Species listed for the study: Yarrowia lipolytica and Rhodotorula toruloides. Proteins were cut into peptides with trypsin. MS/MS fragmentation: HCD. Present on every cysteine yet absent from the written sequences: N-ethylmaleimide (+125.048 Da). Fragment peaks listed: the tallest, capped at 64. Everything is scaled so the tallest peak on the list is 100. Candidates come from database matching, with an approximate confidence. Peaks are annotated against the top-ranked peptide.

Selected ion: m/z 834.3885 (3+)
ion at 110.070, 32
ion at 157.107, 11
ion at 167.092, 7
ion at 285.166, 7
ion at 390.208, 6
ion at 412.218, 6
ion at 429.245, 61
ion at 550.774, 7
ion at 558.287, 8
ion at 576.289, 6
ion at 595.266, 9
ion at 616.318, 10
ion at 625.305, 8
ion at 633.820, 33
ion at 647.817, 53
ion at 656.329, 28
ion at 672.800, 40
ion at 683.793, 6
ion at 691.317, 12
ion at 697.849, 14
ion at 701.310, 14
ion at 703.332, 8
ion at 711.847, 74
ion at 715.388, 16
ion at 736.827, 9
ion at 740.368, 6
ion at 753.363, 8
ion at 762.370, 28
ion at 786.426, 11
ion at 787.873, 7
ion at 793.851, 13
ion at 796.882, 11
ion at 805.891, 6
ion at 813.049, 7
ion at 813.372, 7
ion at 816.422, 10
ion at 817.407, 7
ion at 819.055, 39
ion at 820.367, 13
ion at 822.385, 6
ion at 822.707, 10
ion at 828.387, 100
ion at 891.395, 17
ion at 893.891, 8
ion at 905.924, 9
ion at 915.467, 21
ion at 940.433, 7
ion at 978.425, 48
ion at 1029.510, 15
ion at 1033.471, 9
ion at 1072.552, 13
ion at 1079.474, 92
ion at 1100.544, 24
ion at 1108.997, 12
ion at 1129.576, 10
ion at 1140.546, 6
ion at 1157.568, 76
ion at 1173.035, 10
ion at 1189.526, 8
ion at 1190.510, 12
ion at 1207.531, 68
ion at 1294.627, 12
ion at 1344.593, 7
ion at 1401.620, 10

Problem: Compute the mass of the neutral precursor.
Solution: Multiplying (m/z − 1.00728) by 3 gives a neutral mass of 2500.144 Da.

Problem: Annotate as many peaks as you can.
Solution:
  390.21 y4+
  576.29 y5+
  691.32 y6+
  891.40 y8+
  978.43 y9+
  1079.47 y10+
  1207.53 y11+
  1344.59 y12+
  672.80 y12++
  1401.62 y13+
  701.31 y13++
  736.83 y14++
  793.85 y15++
  893.89 y17++
  1109.00 y21++
  1173.04 y22++
  285.17 b2+
  616.32 b5+
  715.39 b6+
  786.43 b7+
  915.47 b8+
  1029.51 b9+
  1100.54 b10+
  550.77 b10++
  1157.57 b11+
  1294.63 b12+
  647.82 b12++
  711.85 b13++
  762.37 b14++
  805.89 b15++
  905.92 b17++
  157.11 y1-H2O+
  1189.53 y11-H2O+
  1190.51 y11-NH3+
  595.27 y11-H2O++
  1140.55 b11-NH3+
  703.33 b13-NH3++
  753.36 b14-H2O++
  796.88 b15-H2O++
  1072.55 a10+
  1129.58 a11+
  828.39 p-H2O+++
  110.07 H immonium

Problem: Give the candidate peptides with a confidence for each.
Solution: RQPYAVAENAGHQTSAES[Formyl]WGTGR
Estimated confidence: 0.90